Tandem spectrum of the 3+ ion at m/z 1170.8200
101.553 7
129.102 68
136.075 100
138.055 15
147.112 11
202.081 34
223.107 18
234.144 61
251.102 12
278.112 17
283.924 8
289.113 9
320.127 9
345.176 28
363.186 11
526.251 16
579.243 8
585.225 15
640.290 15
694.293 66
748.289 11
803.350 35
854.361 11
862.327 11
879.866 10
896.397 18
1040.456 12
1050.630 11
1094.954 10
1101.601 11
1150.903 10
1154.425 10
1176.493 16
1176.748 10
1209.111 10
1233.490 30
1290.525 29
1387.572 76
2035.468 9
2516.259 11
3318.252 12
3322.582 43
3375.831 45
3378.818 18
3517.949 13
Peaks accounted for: [(147.112, "y1"), (234.144, "y2"), (363.186, "y3"), (526.251, "y4"), (640.290, "y5"), (803.350, "y6"), (1176.493, "y11"), (1233.490, "y12"), (1290.525, "y13"), (1387.572, "y14"), (694.293, "y14^2"), (879.866, "b16^2"), (129.102, "y1-H2O"), (345.176, "y3-H2O"), (896.397, "b8-NH3"), (1040.456, "b10-NH3"), (202.081, "int SN"), (223.107, "int SY-CO"), (251.102, "int SY"), (278.112, "int YN"), (289.113, "int SNS"), (136.075, "Imm-Y")]
Best hit: QKGYNHGQGSYSYSNSYN[Deamidated]SPGGGGGSDYNYESK (30%); or QKGYNHGQGSYSYSN[Deamidated]SYNSPGGGGGSDYNYESK (20%); or QKGYNHGQGSYSYSNSYNSPGGGGGSDYNYESK isolated at M+1 (15%); or Q[Deamidated]KGYNHGQGSYSYSNSYNSPGGGGGSDYNYESK (10%)
Measured neutral mass: 3509.438 Da

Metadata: Material from Homo sapiens was analysed. Recorded for this sample: strain: HUVEC (primary human umbilical vein endothelial cells); material: endothelial cells; treatment: interleukin 1-beta; extract: nuclear protein fraction; method: label-free DDA, Q Exactive. The enzyme used for digestion was trypsin. The experiment used HCD for fragmentation.